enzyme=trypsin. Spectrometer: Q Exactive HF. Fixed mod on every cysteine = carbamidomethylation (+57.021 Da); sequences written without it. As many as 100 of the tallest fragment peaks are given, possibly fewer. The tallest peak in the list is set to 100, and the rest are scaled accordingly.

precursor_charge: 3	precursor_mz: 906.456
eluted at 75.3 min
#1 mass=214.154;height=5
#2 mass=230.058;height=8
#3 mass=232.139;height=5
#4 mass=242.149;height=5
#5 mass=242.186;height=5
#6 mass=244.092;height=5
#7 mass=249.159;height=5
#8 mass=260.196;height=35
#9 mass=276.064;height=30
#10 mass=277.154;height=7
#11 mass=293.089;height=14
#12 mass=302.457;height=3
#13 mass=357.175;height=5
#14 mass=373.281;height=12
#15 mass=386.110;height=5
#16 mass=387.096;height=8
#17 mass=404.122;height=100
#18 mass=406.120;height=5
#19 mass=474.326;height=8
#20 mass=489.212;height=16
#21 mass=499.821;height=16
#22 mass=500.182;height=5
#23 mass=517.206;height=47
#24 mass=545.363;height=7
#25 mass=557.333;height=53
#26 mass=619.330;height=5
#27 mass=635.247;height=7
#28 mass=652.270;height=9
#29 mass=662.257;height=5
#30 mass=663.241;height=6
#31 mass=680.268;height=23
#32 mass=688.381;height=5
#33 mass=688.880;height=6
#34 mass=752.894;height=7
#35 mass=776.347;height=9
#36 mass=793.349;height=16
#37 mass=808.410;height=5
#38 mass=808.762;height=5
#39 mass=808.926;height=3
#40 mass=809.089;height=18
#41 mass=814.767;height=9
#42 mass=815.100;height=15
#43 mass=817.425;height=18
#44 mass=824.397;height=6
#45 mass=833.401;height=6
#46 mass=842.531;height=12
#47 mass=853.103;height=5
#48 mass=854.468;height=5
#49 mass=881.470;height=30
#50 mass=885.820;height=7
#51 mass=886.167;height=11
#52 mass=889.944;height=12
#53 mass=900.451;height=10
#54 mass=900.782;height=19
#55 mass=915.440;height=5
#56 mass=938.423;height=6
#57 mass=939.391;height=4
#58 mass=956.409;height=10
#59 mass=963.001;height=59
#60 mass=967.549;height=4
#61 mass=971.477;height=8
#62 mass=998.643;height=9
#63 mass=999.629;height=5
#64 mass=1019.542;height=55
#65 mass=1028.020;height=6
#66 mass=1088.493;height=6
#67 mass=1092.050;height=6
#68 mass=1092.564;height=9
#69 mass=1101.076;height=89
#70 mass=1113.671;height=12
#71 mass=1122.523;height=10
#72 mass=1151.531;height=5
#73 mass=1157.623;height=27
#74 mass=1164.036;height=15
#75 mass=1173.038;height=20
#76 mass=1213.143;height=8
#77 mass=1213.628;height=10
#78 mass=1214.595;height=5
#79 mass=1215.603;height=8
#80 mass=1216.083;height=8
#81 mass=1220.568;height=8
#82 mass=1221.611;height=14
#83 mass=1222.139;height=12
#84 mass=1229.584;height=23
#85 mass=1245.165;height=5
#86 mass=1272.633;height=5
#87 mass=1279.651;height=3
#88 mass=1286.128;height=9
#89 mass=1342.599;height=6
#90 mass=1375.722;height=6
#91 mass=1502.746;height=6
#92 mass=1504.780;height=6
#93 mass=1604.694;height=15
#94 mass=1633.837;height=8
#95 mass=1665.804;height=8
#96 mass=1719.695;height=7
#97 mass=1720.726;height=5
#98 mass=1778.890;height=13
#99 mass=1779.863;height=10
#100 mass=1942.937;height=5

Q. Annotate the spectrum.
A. y2 +LK at 260.196, y3 +L at 373.281, y4 +T at 474.326, y5 +A at 545.363, y8 +PTV at 842.531, y9 +R at 998.643, y9^2+ at 499.821, y10 +D at 1113.671, y10^2+ at 557.333, y12^2+ +FD at 688.381, y13 +E at 1504.780, y13^2+ at 752.894, y14 +E at 1633.837, y14^2+ at 817.425, y15^2+ +K at 881.470, y16^2+ +Y at 963.001, y17^2+ +L at 1019.542, y18^2+ +Y at 1101.076, y19^2+ +L at 1157.623, y20^3+ +Q at 814.767, y21^3+ +D at 853.103, b2 +CD at 276.064, b3 +Q at 404.122, b4 +L at 517.206, b5 +Y at 680.268, b6 +L at 793.349, b7 +Y at 956.409, b10 +KEE at 1342.599, b12 +FD at 1604.694, b13 +D at 1719.695, b14^2+ +R at 938.423, b18^2+ at 1122.523, b19^2+ +T at 1173.038, b20^2+ +L at 1229.584, b21^2+ +L at 1286.128, y2-18 at 242.186, y14-18^2+ at 808.410, y18-17^2+ at 1092.564, y20-17^2+ at 1213.143, b3-18 at 386.110, b3-17 at 387.096, b4-17 at 500.182, b5-18 at 662.257, b5-17 at 663.241, b7-17 at 939.391, b19-18^2+ at 1164.036, b20-18^2+ at 1220.568, a4 at 489.212, a5 at 652.270, p-18^3+ at 900.451, p-17^3+ at 900.782, int QL-28 at 214.154, int QL at 242.149, int DQ at 244.092, int LY-28 at 249.159, int LY at 277.154, int DQL at 357.175, y12^2+ isotope at 688.880, y20^3+ isotope at 815.100

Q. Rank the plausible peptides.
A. {"CDQLYLYKEEFDDRPTVATLLK": "confident"}